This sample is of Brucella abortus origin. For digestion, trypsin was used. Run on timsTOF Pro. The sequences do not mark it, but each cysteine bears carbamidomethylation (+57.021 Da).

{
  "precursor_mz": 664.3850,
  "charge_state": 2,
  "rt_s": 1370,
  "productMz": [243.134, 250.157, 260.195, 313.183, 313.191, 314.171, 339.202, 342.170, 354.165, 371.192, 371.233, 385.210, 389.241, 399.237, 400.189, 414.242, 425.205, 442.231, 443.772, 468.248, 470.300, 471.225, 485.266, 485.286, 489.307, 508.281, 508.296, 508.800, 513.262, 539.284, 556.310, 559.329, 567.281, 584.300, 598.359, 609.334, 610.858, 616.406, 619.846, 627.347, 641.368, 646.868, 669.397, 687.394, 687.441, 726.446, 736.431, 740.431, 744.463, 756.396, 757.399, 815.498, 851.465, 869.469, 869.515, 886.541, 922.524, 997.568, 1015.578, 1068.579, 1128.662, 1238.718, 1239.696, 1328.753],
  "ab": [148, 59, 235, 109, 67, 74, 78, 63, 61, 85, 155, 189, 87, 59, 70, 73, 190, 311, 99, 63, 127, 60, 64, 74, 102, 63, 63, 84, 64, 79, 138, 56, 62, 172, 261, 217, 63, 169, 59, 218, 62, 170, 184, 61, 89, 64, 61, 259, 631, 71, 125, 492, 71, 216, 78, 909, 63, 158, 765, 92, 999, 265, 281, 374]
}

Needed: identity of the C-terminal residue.
Lysine, written K.

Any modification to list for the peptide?
No modifications to list.

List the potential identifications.
#1 AQLEAAGAKVELK, 99%

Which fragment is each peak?
260.195 is y2 | 389.241 is y3 | 616.406 is y5 | 687.441 is y6 | 744.463 is y7 | 815.498 is y8 | 886.541 is y9 | 443.772 is y9^2 | 1015.578 is y10 | 508.296 is y10^2 | 1128.662 is y11 | 313.191 is b3 | 442.231 is b4 | 513.262 is b5 | 584.300 is b6 | 1068.579 is b11 | 371.233 is y3-18 | 470.300 is y4-18 | 726.446 is y7-18 | 869.515 is y9-17 | 997.568 is y10-18 | 1238.718 is y12-18 | 1239.696 is y12-17 | 425.205 is b4-17 | 567.281 is b6-17 | 556.310 is a6 | 243.134 is int(LE) | 314.171 is int(LEA) | 371.192 is int(QLE) | 385.210 is int(LEAA)

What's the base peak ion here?
Assignment for m/z 1128.662: y11, i.e. the last 11 residues (LEAAGAKVELK), charge 1+.

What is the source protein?
Large ribosomal subunit protein bL12 (rplL, P0A470), residues 112 to 124.

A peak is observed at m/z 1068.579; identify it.
The peak at m/z 1068.579 is the ion b11, which here means the first 11 residues (AQLEAAGAKVE), charge 1+.

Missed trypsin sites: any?
The count is 1, after K9.